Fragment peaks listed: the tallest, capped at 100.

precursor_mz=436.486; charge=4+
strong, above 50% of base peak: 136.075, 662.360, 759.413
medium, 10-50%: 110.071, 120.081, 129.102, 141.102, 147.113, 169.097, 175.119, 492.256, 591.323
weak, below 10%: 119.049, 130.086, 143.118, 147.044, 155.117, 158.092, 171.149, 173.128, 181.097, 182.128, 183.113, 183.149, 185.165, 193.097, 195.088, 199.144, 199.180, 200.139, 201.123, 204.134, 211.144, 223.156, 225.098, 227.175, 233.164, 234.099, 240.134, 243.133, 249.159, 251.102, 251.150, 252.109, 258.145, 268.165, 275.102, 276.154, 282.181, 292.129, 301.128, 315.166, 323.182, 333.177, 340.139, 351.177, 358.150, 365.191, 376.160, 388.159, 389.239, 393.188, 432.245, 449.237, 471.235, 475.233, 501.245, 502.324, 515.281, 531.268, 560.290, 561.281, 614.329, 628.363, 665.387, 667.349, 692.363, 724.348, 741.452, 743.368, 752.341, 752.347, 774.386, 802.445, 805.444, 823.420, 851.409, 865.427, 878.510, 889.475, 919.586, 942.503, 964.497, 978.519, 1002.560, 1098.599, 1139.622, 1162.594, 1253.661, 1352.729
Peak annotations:
y1 +K	147.113
y2 +E	276.154
y3 +L	389.239
y4 +L	502.324
y5 +Y	665.387
y6 +H	802.445
y7 +S	889.475
y8 +I	1002.560
y9 +H	1139.622
y11 +GG	1253.661
y12 +V	1352.729
b2 +YQ	292.129
y1-H2O	129.102
y1-NH3	130.086
y2-H2O	258.145
b2-NH3	275.102
int GGH	252.109
int VGGH	351.177
int GGHI	365.191
int SHY	388.159
int ISHY	501.245
immonium H	110.071
immonium Y	136.075
Ranking: {"YQVVGGHISHYLLEK": 0.99}
Mods: none
Monoisotopic mass: 1741.9152 Da
Share of listed intensity explained: 27%
Backbone bonds with an ion: 12 of 14
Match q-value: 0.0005
Observed mass: 1741.915 Da
Residues whose order the peaks leave open: Y1-Q2

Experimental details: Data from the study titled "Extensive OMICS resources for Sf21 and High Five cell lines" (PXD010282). Species listed for the study: Spodoptera frugiperda and Trichoplusia ni. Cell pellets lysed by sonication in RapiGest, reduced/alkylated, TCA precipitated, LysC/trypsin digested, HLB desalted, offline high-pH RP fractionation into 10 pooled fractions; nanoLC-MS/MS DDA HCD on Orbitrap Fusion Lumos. Experimental condition: strain: Sf21; material: cells; extract: tryptic peptides, high pH reversed-phase prefractionated; method: MaxQuant Andromeda peak list, HCD FTMS. Digestion enzyme: trypsin. The software merged each recognised isotope cluster into one peak at charge 1.